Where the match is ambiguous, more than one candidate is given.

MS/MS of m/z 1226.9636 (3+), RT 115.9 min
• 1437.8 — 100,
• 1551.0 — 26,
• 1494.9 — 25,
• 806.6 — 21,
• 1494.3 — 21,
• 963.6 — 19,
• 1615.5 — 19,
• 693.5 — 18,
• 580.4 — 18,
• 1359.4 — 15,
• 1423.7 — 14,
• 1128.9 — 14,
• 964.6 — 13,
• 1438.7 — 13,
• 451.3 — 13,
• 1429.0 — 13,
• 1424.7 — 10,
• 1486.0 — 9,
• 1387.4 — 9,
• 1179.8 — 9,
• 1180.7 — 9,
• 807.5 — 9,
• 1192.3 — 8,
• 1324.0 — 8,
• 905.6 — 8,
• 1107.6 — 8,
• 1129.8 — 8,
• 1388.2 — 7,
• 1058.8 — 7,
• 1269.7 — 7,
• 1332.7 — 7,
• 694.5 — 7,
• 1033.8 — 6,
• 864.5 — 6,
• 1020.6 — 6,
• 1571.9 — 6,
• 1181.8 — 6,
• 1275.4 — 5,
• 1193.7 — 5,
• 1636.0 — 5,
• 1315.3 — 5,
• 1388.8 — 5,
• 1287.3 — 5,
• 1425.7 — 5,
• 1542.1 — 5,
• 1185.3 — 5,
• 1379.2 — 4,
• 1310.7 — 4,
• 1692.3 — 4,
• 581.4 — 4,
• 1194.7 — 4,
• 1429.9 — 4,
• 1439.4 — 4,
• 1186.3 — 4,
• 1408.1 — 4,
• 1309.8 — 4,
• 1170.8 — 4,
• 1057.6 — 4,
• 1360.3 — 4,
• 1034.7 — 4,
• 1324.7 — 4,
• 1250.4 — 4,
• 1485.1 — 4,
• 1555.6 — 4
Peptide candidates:
  (tmtpro)-SPFDIVGSSDNPDQNTEDYLFQVILEK(tmtpro): 0.99
PTMs: a TMTpro tag on the N-terminus and a TMTpro tag on K27 | Formula: C152[13C]14H254N34[15N]4O55 | Calculated monoisotopic mass: 3677.8598 Da | Error: +2.5 ppm | Intensity explained: 38% | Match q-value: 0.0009 | Order not shown by the fragments: S1-I5, P12-E17, D18-Y19
Assigned peaks: y1 at 451.3, y2 at 580.4, y3 at 693.5, y4 at 806.6, y5 at 905.6, y6 at 1033.8, y7 at 1180.7, y10 at 1571.9, y16^2 at 1128.9, b5 at 864.5, b6 at 963.6, b7 at 1020.6, b8 at 1107.6, b9 at 1194.7, b10 at 1309.8, b11 at 1423.7, b19^2 at 1193.7, b21^2 at 1324.0, y2 M+1 at 581.4, y3 M+1 at 694.5, y4 M+1 at 807.5, b6 M+1 at 964.6, y6 M+1 at 1034.7, y7 M+1 at 1181.8, b11 M+1 at 1424.7

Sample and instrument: Sample origin: Homo sapiens. Sample details: material: retina (macular punch inferior to fovea); mixed in multiplex: post-mortem interval 12 h and 18 h, 7 donors; fraction: high pH fraction 29% acetonitrile. The peptides come from proteins digested with trypsin. Spectra were recorded on Orbitrap Eclipse using CID fragmentation. Fragment masses are of low resolution, good to about 0.5 m/z.